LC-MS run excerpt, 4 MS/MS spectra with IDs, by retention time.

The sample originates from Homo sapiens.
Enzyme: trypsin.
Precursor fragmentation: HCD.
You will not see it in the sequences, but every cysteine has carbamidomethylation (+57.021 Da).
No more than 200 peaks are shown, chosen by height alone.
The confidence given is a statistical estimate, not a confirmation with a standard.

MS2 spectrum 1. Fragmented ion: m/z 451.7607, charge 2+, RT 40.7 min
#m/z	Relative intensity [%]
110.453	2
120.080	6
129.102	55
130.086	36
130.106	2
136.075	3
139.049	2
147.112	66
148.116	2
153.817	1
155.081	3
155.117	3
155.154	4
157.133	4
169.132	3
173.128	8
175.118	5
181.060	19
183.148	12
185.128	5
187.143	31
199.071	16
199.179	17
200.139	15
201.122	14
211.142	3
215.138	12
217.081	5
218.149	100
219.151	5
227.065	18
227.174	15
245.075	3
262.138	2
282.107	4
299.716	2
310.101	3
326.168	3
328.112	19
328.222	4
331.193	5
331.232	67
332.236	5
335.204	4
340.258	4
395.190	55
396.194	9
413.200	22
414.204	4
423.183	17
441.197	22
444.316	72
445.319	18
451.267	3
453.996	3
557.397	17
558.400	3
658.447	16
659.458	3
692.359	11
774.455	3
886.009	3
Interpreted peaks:
218.149 → y2
444.316 → y4
331.232 → y3
147.112 → y1
129.102 → y1-H2O
130.086 → y1-NH3
187.143 → internal-TL-CO
441.197 → b4-H2O
328.112 → b3-H2O
227.065 → b2-H2O
445.319 → y4 iso1
557.397 → y5
199.179 → internal-LL-CO
658.447 → y6
227.174 → internal-LL
200.139 → y2-H2O
201.122 → y2-NH3
215.138 → internal-TL
219.151 → y2 iso1
332.236 → y3 iso1
217.081 → a2
185.128 → internal-LA
157.133 → internal-LA-CO
328.222 → internal-TLL
340.258 → internal-LLL
558.400 → y5 iso1
245.075 → b2
130.106 → y1-H2O iso1
148.116 → y1 iso1
Putative peptide: Q(deam)DTLLLAK 99%
PTMs: deamidation on Q1
Explained intensity: 73%
Taxon: Homo sapiens

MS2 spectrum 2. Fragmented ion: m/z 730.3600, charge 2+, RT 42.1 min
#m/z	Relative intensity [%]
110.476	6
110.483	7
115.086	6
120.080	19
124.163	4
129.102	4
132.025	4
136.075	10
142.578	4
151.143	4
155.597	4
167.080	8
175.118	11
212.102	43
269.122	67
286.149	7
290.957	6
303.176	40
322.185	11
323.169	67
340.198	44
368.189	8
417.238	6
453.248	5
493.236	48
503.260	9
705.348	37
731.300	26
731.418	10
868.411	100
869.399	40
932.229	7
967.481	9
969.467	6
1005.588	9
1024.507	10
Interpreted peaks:
868.411 → y7
269.122 → internal-PNG
493.236 → b5
212.102 → internal-PN
303.176 → y2
705.348 → y6
175.118 → y1
136.075 → imm(Y)
1024.507 → y9
967.481 → y8
368.189 → internal-PNGV
286.149 → y2-NH3
Putative peptide: (pyro)-QLPNGVYTTAEQR 99%
PTMs: cyclisation to pyroglutamate on the N-terminus
Explained intensity: 55%
Taxon: Homo sapiens

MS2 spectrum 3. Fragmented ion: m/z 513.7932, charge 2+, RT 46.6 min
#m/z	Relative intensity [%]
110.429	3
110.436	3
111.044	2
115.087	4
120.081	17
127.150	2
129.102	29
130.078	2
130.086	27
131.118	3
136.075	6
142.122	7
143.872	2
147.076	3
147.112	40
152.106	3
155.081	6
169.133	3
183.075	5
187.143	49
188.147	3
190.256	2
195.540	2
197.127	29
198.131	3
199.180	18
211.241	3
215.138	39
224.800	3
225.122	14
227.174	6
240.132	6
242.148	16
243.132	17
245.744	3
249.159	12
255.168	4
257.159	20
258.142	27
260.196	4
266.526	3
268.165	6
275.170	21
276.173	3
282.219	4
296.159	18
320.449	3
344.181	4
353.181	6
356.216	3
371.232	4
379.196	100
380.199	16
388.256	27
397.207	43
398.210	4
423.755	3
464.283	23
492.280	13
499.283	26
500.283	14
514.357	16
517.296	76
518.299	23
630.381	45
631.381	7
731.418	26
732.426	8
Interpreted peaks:
379.196 → b4-H2O
517.296 → y4
187.143 → internal-LT-CO
630.381 → y5
397.207 → b4
147.112 → y1
215.138 → internal-LT
197.127 → internal-LT-H2O
129.102 → y1-H2O
388.256 → y3
130.086 → y1-NH3
258.142 → y2-NH3
731.418 → y6
499.283 → y4-H2O
518.299 → y4 iso1
275.170 → y2
257.159 → y2-H2O
296.159 → b3
243.132 → internal-IE
242.148 → internal-LQ
380.199 → b4-H2O iso1
500.283 → y4-H2O iso1
225.122 → internal-IE-H2O
492.280 → b5-H2O
732.426 → y6 iso1
631.381 → y5 iso1
268.165 → a3
155.081 → a2
183.075 → b2
344.181 → internal-TIE
398.210 → b4 iso1
371.232 → y3-NH3
356.216 → internal-IEL
198.131 → internal-LT-H2O iso1
276.173 → y2 iso1
188.147 → internal-LT-CO iso1
Putative peptide: (pyro)-QALTIELQK 99%
PTMs: cyclisation to pyroglutamate on the N-terminus
Explained intensity: 82%
Taxon: Homo sapiens

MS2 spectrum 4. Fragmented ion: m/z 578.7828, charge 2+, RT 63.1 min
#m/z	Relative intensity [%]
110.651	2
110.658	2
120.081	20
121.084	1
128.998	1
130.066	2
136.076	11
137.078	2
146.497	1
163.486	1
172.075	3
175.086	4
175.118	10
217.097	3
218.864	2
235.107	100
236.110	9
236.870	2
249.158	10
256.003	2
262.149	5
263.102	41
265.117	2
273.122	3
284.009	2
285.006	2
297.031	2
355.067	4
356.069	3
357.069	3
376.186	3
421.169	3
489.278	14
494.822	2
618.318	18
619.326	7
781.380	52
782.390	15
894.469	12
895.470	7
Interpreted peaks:
235.107 → a2
781.380 → y6
263.102 → b2
120.081 → imm(F)
618.318 → y5
782.390 → y6 iso1
489.278 → y4
894.469 → y7
136.076 → imm(Y)
175.118 → y1
236.110 → a2 iso1
895.470 → y7 iso1
619.326 → y5 iso1
262.149 → y2
376.186 → b3
421.169 → internal-YEQ
137.078 → imm(Y) iso1
121.084 → imm(F) iso1
Putative peptide: DFIYEQVSR 99%
PTMs: none
Explained intensity: 85%
Taxon: Homo sapiens